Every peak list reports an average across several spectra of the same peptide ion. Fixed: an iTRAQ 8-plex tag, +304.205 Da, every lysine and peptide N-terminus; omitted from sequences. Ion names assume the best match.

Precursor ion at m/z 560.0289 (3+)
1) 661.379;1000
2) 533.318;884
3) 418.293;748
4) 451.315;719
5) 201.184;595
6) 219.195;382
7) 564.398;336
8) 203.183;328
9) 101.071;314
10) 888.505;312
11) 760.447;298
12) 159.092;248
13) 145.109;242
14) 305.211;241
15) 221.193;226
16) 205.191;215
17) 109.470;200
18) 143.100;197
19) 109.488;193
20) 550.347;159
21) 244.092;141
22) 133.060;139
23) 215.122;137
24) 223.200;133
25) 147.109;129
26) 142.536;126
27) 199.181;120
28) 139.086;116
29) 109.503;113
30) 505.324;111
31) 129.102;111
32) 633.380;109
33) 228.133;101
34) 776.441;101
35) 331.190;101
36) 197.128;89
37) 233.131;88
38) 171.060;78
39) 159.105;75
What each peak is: 451.315 [y1 +K], 564.398 [y2 +L], 418.293 [b1 +L], 533.318 [b2 +D], 661.379 [b3 +Q], 760.447 [b4 +V], 888.505 [b5 +Q], 505.324 [a2], 633.380 [a3], 228.133 [internal-QV], 244.092 [internal-DQ], 101.071 [imm(Q)], 305.211 [intact tag]
Rank 1: LDQVQLLLK (99%)
Formula: C63[13C]14H136N18[15N]2O20
Calculated mass: 1677.0650 Da
Bond coverage: 7 of 8
From protein: Probable 2,3-bisphosphoglycerate-independent phosphoglycerate mutase 2 (PGM2, Q9M9K1)

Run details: Sample from Arabidopsis thaliana. Spectra were acquired by HCD fragmentation.